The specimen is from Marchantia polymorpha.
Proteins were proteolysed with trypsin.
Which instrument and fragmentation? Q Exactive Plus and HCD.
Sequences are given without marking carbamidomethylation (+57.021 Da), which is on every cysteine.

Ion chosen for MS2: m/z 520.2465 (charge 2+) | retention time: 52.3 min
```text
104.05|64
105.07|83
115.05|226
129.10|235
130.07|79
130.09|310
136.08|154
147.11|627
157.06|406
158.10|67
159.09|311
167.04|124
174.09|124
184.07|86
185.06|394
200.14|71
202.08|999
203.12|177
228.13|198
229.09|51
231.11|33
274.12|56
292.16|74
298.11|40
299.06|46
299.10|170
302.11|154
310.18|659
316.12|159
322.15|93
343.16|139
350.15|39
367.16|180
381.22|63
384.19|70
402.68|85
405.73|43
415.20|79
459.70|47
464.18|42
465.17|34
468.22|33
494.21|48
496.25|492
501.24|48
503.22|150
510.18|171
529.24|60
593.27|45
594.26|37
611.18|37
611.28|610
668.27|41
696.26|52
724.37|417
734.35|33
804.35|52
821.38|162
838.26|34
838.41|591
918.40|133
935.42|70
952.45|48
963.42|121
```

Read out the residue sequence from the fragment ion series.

The 2+ precursor at m/z 520.2465 corresponds to a neutral mass of 1038.478 Da.

y series, read from the C-terminus, beginning at water plus a proton (19.018):
y1 147.11: +128.09 = K
y2 310.18: +163.07 = Y
y3 496.25: +186.07 = W
y4 611.28: +115.03 = D
y5 724.37: +113.09 = L/I
y6 838.41: +114.04 = N
y7 952.45: +114.04 = N
MH+ minus the last y ion: 87.04 = S

b series from the N-terminal end, starting value H+ (1.007):
b2 202.08: +201.07 = possibly N + S
b3 316.12: +114.04 = N

This spectrum was matched to SNNLDWYK, which has a computed mass of 1038.477 Da. The masses do not tell L from I, so that choice is not read from the ladders.

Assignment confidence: confident
Peak labels:
129.10,y1-H2O
130.09,y1-NH3
136.08,immonium Y
147.11,y1
159.09,immonium W
174.09,a2
184.07,b2-H2O
185.06,b2-NH3
200.14,int(NL-CO)
202.08,b2
228.13,int(NL)
229.09,int(NN)
274.12,int(DW-CO)
292.16,y2-H2O
298.11,b3-H2O
299.10,b3-NH3
302.11,int(DW)
310.18,y2
316.12,b3
322.15,int(WY-CO)
343.16,int(NLD)
350.15,int(WY)
415.20,int(LDW)
465.17,int(DWY)
468.22,y7-NH3^2
496.25,y3
529.24,int(NLDW)
593.27,y4-H2O
594.26,y4-NH3
611.28,y4
724.37,y5
821.38,y6-NH3
838.41,y6
935.42,y7-NH3
952.45,y7